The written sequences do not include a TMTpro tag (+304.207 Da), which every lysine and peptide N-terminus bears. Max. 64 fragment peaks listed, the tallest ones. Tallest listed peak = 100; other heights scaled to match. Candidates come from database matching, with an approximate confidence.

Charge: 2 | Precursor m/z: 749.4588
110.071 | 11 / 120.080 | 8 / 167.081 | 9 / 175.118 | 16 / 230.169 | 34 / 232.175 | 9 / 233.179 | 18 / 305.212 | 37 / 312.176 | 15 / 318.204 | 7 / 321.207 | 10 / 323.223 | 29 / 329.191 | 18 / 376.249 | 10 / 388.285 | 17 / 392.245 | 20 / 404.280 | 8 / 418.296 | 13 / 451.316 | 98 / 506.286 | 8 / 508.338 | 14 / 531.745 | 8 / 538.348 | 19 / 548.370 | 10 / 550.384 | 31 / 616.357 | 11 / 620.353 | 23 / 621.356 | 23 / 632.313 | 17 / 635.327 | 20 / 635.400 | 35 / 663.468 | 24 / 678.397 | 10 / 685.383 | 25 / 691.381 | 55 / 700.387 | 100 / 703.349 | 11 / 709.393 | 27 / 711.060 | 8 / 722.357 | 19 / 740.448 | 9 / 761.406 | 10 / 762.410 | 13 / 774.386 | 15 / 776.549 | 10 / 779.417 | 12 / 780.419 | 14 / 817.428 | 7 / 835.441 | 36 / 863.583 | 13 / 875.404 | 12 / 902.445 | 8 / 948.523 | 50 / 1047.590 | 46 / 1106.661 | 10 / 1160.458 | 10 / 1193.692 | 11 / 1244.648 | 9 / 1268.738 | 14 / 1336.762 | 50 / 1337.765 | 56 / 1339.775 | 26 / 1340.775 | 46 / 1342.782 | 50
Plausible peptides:
1. SGGESLLVK, probability 0.99
Monoisotopic mass: 1496.9059 Da; Specificity: one end was not made by the enzyme; Order not shown by the fragments: none
Fragment matches: 305.212 whole tag, 392.245 b1+, 451.316 y1+, 506.286 b3+, 550.384 y2+, 635.327 b4+, 663.468 y3+, 722.357 b5+, 740.448 p-H2O++, 776.549 y4+, 817.428 b6-H2O+, 835.441 b6+, 863.583 y5+, 948.523 b7+, 1047.590 b8+, 1106.661 y8+

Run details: TMT-labelled peptides enriched for phosphopeptides (pS/pT/pY), fractionated, analysed by LC-MS with a 180 min gradient. Sample conditions: fraction: 1. The protease used was trypsin. The experiment used HCD for fragmentation.